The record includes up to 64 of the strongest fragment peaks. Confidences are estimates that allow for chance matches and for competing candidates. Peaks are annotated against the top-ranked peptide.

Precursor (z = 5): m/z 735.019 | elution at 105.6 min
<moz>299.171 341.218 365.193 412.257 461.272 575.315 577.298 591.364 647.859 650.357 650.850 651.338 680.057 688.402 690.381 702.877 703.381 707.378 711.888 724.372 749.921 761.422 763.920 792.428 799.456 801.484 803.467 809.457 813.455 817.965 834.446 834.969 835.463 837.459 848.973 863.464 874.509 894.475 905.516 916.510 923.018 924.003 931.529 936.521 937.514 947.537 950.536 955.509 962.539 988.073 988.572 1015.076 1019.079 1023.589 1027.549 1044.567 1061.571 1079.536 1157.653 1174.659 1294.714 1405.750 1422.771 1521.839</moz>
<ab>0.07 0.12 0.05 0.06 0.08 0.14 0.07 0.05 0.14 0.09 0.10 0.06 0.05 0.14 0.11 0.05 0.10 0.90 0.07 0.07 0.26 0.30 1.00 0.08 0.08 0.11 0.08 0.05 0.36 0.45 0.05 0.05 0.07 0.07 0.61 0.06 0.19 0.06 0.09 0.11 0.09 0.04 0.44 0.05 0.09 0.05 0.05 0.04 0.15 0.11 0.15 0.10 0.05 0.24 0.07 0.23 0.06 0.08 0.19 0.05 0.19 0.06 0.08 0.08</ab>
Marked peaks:
m/z 461.27: y5
m/z 575.32: y6 +N
m/z 688.40: y7 +L
m/z 801.48: y8 +I
m/z 916.51: y9 +D
m/z 1044.57: y10 +Q
m/z 1157.65: y11 +I
m/z 1294.71: y12 +H
m/z 647.86: y12^2
m/z 1422.77: y13 +Q
m/z 711.89: y13^2
m/z 1521.84: y14 +V
m/z 761.42: y14^2
m/z 817.97: y15^2 +I
m/z 874.51: y16^2 +L
m/z 931.53: y17^2 +N
m/z 988.07: y18^2 +I
m/z 1023.59: y19^2 +A
m/z 577.30: b5
m/z 690.38: b6 +I
m/z 803.47: b7 +I
m/z 650.36: b12^2
m/z 707.38: b13^2 +N
m/z 763.92: b14^2 +L
m/z 813.46: b15^2 +V
m/z 848.97: b16^2 +A
m/z 905.52: b17^2 +I
m/z 962.54: b18^2 +N
m/z 1019.08: b19^2 +L
m/z 1027.55: y10-NH3
m/z 1405.75: y13-NH3
m/z 703.38: y13-NH3^2
m/z 809.46: y15-NH3^2
m/z 923.02: y17-NH3^2
m/z 1015.08: y19-NH3^2
m/z 299.17: int(AIN)
m/z 341.22: int(INL)
m/z 365.19: int(VQH)
m/z 412.26: int(AINL)
m/z 988.57: y18^2 isotope
Shortlist:
#1 KYADVIIPRGADNLVAINLIVQHIQDILNGGLSK [0.99]
Intensity explained: 82%
Cleavages seen: 21 of 33
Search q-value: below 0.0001
Observed mass: 3670.059 Da
Order not fixed by the main ion series: K1-V5, P8-D12, G30-K34

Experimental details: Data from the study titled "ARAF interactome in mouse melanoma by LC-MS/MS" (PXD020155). Sample origin: Mus musculus. The sample: strain: NRAS-mutated mouse melanoma cells; material: cultured melanoma cells; medium: HAM F-12 with 10% fetal bovine serum; extract: anti-ARAF immunoprecipitation, on-bead tryptic digest. The proteins had been digested by trypsin. The measurements used Q Exactive HF-X as the mass spectrometer and HCD for fragmentation.